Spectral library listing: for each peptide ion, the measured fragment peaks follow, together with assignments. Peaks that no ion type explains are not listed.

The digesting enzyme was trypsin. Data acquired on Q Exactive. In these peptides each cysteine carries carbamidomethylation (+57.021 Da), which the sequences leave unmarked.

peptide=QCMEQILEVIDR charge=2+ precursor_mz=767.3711
    175.120 [6850] [y1]
    261.090 [2101] [internal-ME]
    271.086 [1988] [b2-H2O]
    272.071 [4870] [b2-NH3]
    289.097 [2697] [b2]
    290.148 [1520] [y2]
    389.151 [658] [internal-MEQ]
    403.111 [2500] [b3-NH3]
    403.231 [2331] [y3]
    502.302 [2727] [y4]
    532.153 [1987] [b4-NH3]
    549.174 [982] [b4]
    631.340 [3169] [y5]
    659.237 [887] [b5-H2O]
    660.216 [699] [b5-NH3]
    744.430 [7245] [y6]
    758.371 [9999] [parent-H2O++]
    773.302 [1254] [b6-NH3]
    857.514 [5214] [y7]
    985.578 [3584] [y8]
    1114.617 [3386] [y9]
    1245.654 [4062] [y10]
Confidence: secure

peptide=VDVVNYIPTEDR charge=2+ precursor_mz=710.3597
    171.150 [639] [internal-VV-CO]
    175.120 [1626] [y1]
    187.109 [667] [a2]
    199.145 [401] [internal-VV]
    214.120 [790] [internal-VN]
    215.104 [3227] [b2]
    250.118 [231] [internal-NY-CO]
    278.115 [606] [internal-NY]
    286.177 [750] [a3]
    290.147 [874] [y2]
    296.162 [145] [b3-H2O]
    313.189 [441] [internal-VVN]
    314.172 [5288] [b3]
    377.184 [892] [internal-VNY]
    385.246 [487] [a4]
    391.199 [463] [internal-NYI]
    413.241 [579] [b4]
    428.216 [635] [internal-DVVN]
    476.253 [241] [internal-VVNY]
    490.269 [289] [internal-VNYI]
    510.258 [897] [b5-NH3]
    520.237 [221] [y4]
    527.285 [341] [b5]
    599.281 [271] [y5-H2O]
    600.266 [655] [y5-NH3]
    617.292 [9999] [y5]
    662.352 [145] [a6]
    673.321 [274] [b6-NH3]
    690.350 [688] [b6]
    730.377 [4174] [y6]
    893.440 [3571] [y7]
    990.459 [635] [y8-NH3]
    1007.484 [7538] [y8]
    1089.529 [280] [y9-NH3]
    1106.553 [2973] [y9]
    1205.624 [374] [y10]
    1320.649 [292] [y11]
Confidence: secure

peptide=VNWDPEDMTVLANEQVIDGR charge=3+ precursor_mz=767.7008
    158.093 [529] [y1-NH3]
    159.092 [3488] [imm W]
    173.129 [677] [internal-TV-CO]
    175.119 [1726] [y1]
    185.129 [417] [internal-LA]
    185.165 [1168] [internal-VL-CO]
    186.088 [739] [internal-AN]
    186.123 [690] [a2]
    197.092 [1399] [b2-NH3]
    201.124 [1319] [internal-TV]
    213.161 [701] [internal-VL]
    214.120 [4641] [b2]
    227.102 [457] [internal-PE]
    232.141 [7363] [y2]
    244.093 [1706] [internal-NE]
    301.130 [544] [internal-NW]
    315.132 [599] [internal-ANE]
    342.132 [3103] [internal-DPE]
    347.168 [3022] [y3]
    400.199 [610] [b3]
    416.158 [570] [internal-NWD]
    460.252 [4467] [y4]
    473.171 [664] [internal-PEDM]
    498.203 [495] [b4-NH3]
    515.227 [1470] [b4]
    559.323 [4138] [y5]
    670.353 [773] [y6-NH3]
    673.287 [683] [internal-PEDMTV]
    687.380 [5234] [y6]
    798.411 [788] [y7-H2O]
    816.425 [3313] [y7]
    856.364 [1202] [b7]
    913.441 [763] [y8-NH3]
    930.468 [9086] [y8]
    984.479 [2988] [y9-NH3]
    987.398 [1577] [b8]
    1001.509 [9999] [y9]
    1070.431 [3188] [b9-H2O]
    1088.446 [2049] [b9]
    1097.568 [1660] [y10-NH3]
    1114.596 [5771] [y10]
    1169.506 [785] [b10-H2O]
    1170.481 [1217] [b10-NH3]
    1187.516 [1804] [b10]
    1213.659 [1730] [y11]
    1314.707 [504] [y12]
Confidence: secure

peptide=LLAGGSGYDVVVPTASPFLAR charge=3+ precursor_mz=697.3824
    169.134 [407] [internal-VP-CO]
    171.113 [665] [internal-PT-CO]
    175.120 [369] [y1]
    181.098 [370] [internal-PT-H2O]
    197.129 [299] [internal-VP]
    199.108 [674] [internal-PT]
    199.181 [1167] [a2]
    227.176 [878] [b2]
    252.135 [360] [internal-PTA-H2O]
    270.145 [182] [internal-PTA]
    298.213 [175] [b3]
    357.178 [413] [internal-PTAS]
    471.264 [277] [y9-H2O++]
    480.271 [2296] [y9++]
    529.806 [212] [y10++]
    556.311 [169] [b7]
    586.340 [165] [y5-NH3]
    603.364 [1369] [y5]
    690.398 [1135] [y6]
    719.375 [206] [b8]
    761.434 [1932] [y7]
    816.390 [235] [b9-H2O]
    834.401 [1979] [b9]
    862.480 [1787] [y8]
    888.460 [179] [y18-NH3++]
    915.459 [720] [b10-H2O]
    933.471 [1647] [b10]
    941.522 [846] [y9-H2O]
    959.533 [9999] [y9]
    1014.527 [323] [b11-H2O]
    1032.541 [748] [b11]
    1040.590 [164] [y10-H2O]
    1058.602 [859] [y10]
    1157.667 [250] [y11]
Confidence: secure